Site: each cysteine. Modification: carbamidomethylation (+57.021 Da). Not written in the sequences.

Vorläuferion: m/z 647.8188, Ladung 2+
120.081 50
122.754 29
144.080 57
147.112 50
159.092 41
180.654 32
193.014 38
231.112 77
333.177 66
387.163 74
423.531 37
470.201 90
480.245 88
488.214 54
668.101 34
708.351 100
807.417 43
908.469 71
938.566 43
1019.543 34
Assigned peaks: 147.11 is y1 +K, 333.18 is y3 +GE, 480.25 is y4 +F, 708.35 is y6 +DI, 807.42 is y7 +V, 908.47 is y8 +T, 387.16 is b3 +[Gln->pyro-Glu]-QFQ, 488.21 is b4 +T, 470.20 is b4-H2O, 231.11 is a2, 120.08 is imm F
Top candidate: [Gln->pyro-Glu]-QFQTVDIFGEK (confidence 99%)
Modified residues: cyclisation to pyroglutamate on the N-terminus
Calculated mass: 1293.6241 Da
Mass error: -0.8 ppm
Matched intensity: 69%
Protein match: histone acetyltransferase (pcaf-1, Q9N3S7)
Precursor neutral mass: 1293.623 Da
Order not fixed by the main ion series: Q1-Q3, D6-I7, G9-E10

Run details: Species: Caenorhabditis elegans. Sample conditions: material: embryos; treatment: heat stress (26 °C); extract: GFP-Trap immunoprecipitation. The protein sample was treated with trypsin for digestion. Mass spectrometer Orbitrap Exploris 480, fragmentation HCD.